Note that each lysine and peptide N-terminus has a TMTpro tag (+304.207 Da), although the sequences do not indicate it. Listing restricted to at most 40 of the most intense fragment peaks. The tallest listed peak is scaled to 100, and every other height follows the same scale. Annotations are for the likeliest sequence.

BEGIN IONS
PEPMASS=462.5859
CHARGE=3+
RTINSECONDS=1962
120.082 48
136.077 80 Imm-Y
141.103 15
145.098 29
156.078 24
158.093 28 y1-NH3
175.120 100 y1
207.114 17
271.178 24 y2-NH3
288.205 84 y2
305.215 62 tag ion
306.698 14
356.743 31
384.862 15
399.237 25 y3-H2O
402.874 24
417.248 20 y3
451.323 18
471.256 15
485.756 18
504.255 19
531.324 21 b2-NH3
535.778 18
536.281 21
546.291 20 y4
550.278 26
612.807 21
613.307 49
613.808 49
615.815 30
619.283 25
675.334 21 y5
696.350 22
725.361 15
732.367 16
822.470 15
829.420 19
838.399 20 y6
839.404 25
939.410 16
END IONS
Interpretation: SRYEEELR
Posterior probability: 99%
Error: +6.3 ppm | Explained intensity: 44% | Backbone bonds with an ion: 6 of 7 | Taxon: Mus musculus

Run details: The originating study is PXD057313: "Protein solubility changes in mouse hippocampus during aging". The sample comes from Mus musculus. Protease for the digest: trypsin. Mass spectrometer Orbitrap Exploris 480, fragmentation HCD.